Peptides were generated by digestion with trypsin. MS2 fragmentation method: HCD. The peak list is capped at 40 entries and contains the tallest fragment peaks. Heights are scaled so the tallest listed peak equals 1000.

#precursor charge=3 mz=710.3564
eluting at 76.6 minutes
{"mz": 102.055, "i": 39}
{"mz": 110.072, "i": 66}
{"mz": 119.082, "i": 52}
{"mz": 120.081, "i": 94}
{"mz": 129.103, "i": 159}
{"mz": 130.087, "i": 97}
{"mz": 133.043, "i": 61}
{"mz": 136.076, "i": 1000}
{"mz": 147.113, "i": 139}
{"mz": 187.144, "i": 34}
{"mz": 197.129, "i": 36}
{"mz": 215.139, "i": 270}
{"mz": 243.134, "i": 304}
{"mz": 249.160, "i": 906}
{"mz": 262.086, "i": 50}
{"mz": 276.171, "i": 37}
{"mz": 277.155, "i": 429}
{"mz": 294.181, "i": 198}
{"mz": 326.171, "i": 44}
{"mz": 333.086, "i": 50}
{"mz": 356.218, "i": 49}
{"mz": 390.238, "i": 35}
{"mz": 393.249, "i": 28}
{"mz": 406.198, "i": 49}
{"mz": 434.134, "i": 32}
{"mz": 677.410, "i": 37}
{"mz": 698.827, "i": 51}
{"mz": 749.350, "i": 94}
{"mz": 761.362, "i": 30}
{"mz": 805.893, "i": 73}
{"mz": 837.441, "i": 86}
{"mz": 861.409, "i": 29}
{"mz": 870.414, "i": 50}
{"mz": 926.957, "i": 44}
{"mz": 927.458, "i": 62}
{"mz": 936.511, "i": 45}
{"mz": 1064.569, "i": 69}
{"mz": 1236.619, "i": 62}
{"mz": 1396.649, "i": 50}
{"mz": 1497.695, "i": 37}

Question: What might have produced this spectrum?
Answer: LYLELTC[Carbamidomethyl]GDQVC[Carbamidomethyl]RQVFK (very strong, 99%)

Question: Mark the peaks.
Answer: 102.055 is imm. E | 120.081 is imm. F | 129.103 is y1-H2O | 130.087 is y1-NH3 | 133.043 is imm. C(cam) | 136.076 is imm. Y | 147.113 is y1 | 187.144 is internal-LT-CO | 197.129 is y3²⁺ | 215.139 is internal-LT | 243.134 is internal-LE | 249.160 is a2 | 262.086 is internal-TC[Carbamidomethyl] | 276.171 is y2-H2O | 277.155 is b2 | 294.181 is y2 | 333.086 is internal-C[Carbamidomethyl]GD | 356.218 is internal-LEL | 390.238 is b3 | 393.249 is y3 | 406.198 is internal-YLE | 434.134 is internal-TC[Carbamidomethyl]GD | 677.410 is y5 | 698.827 is y11²⁺ | 749.350 is y12²⁺ | 805.893 is y13²⁺ | 837.441 is y6 | 861.409 is y14-H2O²⁺ | 870.414 is y14²⁺ | 926.957 is y15²⁺ | 927.458 is y15²⁺ M+1 | 936.511 is y7 | 1064.569 is y8 | 1236.619 is y10 | 1396.649 is y11 | 1497.695 is y12